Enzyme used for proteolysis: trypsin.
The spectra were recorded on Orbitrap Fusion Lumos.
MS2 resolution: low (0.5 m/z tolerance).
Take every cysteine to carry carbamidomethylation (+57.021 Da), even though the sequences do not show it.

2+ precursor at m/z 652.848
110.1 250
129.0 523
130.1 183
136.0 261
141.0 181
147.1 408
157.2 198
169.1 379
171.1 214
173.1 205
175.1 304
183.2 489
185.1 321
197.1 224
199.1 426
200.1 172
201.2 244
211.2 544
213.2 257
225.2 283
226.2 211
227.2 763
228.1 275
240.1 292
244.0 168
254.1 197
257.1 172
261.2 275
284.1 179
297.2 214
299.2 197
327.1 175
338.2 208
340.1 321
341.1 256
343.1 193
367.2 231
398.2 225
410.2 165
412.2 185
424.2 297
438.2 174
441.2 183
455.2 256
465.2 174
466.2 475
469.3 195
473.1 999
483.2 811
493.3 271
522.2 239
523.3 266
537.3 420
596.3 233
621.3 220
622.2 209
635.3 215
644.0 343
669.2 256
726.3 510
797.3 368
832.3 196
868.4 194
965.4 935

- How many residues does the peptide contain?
  Residues: 14.

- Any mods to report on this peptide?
  No modifications to list.

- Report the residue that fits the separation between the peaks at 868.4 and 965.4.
  A residue mass of 97.1, that of proline (P), matches the observed gap of 97.0.

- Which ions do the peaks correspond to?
  147.1 [y1 +K]; 261.2 [y3 +GG]; 473.1 [y5 +PD]; 669.2 [y7 +PV]; 726.3 [y8 +G]; 797.3 [y9 +A]; 868.4 [y10 +A]; 965.4 [y11 +P]; 483.2 [y11²⁺]; 596.3 [y13²⁺ +PE]; 211.2 [b2 +IP]; 340.1 [b3 +E]; 832.3 [b9]; 129.0 [y1-H2O]; 244.0 [y3-NH3]; 455.2 [y5-H2O]; 183.2 [a2]; 644.0 [parent-H2O²⁺]

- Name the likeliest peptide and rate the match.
  IPEPAAGPVPDGGK - 99%